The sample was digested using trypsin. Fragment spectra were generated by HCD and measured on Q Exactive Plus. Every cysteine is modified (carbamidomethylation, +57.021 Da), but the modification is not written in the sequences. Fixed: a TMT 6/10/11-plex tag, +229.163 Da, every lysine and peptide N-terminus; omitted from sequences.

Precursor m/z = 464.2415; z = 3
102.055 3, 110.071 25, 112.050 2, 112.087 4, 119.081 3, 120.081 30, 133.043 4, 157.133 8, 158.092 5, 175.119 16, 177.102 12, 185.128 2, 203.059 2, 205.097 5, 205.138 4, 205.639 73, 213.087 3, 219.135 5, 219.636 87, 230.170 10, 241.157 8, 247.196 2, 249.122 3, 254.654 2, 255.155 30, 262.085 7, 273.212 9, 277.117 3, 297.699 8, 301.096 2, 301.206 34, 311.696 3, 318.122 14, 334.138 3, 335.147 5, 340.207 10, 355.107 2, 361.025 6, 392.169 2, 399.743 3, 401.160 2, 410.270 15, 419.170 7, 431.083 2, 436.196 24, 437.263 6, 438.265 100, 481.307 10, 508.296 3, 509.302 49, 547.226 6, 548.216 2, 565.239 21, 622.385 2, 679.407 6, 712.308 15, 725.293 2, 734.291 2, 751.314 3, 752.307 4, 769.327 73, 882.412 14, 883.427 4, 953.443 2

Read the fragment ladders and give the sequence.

Charge 3+ and m/z 464.2415 put the neutral mass of the precursor at 1389.703 Da.

y ladder from the C-terminus, baseline water + proton = 19.018:
y1 175.119: +156.101 = R
y2 335.147: +160.028 = C(+57.02)
y3 436.196: +101.049 = T
y4 565.239: +129.043 = E
y5 712.308: +147.069 = F
y6 769.327: +57.019 = G
y7 882.412: +113.085 = L/I
y8 953.443: +71.031 = A
Difference between MH+ and the last y ion: 437.27 = a gap that may be A + H, after taking off the terminal +229.16 (this step gives no order)

b-ion series, N-terminus onward, starting at 1.007 (a proton):
b1 301.206: +300.199 = A with the terminal +229.16
b2 438.265: +137.059 = H
b3 509.302: +71.037 = A
b4 622.385: +113.083 = L/I
b5 679.407: +57.022 = G

Assigned peptide AHALGFETCR, theoretical mass 1389.703 Da. The masses do not tell L from I, so that choice is not read from the ladders.

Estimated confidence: 0.99
Assignments: 175.119 [y1] | 335.147 [y2] | 436.196 [y3] | 565.239 [y4] | 712.308 [y5] | 769.327 [y6] | 882.412 [y7] | 953.443 [y8] | 301.206 [b1] | 438.265 [b2] | 219.636 [b2++] | 509.302 [b3] | 255.155 [b3++] | 622.385 [b4] | 311.696 [b4++] | 679.407 [b5] | 340.207 [b5++] | 158.092 [y1-NH3] | 318.122 [y2-NH3] | 419.170 [y3-NH3] | 547.226 [y4-H2O] | 548.216 [y4-NH3] | 751.314 [y6-H2O] | 752.307 [y6-NH3] | 273.212 [a1] | 410.270 [a2] | 481.307 [a3] | 157.133 [int. AL-CO] | 177.102 [int. GF-CO] | 185.128 [int. AL] | 205.097 [int. GF] | 249.122 [int. FE-CO] | 262.085 [int. TC] | 277.117 [int. FE] | 334.138 [int. GFE] | 102.055 [immonium E] | 110.071 [immonium H] | 112.087 [immonium R-NH3] | 120.081 [immonium F] | 133.043 [immonium C(cam)] | 230.170 [cleaved tag]